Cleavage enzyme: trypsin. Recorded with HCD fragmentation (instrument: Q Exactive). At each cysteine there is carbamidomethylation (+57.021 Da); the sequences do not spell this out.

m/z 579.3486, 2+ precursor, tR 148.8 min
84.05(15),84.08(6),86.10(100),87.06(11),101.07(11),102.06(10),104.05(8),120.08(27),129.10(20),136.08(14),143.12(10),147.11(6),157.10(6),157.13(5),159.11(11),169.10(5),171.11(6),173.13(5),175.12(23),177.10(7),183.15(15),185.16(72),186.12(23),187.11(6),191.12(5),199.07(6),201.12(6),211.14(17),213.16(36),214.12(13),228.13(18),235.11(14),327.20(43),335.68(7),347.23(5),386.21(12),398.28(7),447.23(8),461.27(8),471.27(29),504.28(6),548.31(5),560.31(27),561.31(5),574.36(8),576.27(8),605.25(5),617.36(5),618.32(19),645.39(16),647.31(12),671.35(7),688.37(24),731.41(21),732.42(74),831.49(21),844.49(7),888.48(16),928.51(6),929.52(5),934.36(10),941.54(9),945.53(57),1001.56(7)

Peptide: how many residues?
The peptide is 11 residues long.

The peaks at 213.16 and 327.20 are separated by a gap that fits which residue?
The match is asparagine (N): gap 114.04, residue mass 114.04.

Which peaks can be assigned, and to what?
147.11 = y1, 347.23 = y3, 461.27 = y4, 574.36 = y5, 645.39 = y6, 732.42 = y7, 831.49 = y8, 945.53 = y9, 213.16 = b2, 327.20 = b3, 129.10 = y1-H2O, 928.51 = y9-NH3, 185.16 = a2, 159.11 = VS-CO internal, 169.10 = VS-H2O internal, 173.13 = SL-CO internal, 186.12 = NV-CO internal, 187.11 = VS internal, 201.12 = SL internal, 214.12 = NV internal, 228.13 = LN internal, 84.08 = imm. K-NH3, 86.10 = imm. L/I, 87.06 = imm. N

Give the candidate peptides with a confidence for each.
VLNVSALNSLK - 0.99

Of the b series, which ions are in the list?
b2 and b3.

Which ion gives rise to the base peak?
m/z 86.10 is due to imm. L/I, that is, the immonium ion of leucine or isoleucine.

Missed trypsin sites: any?
Count: 0.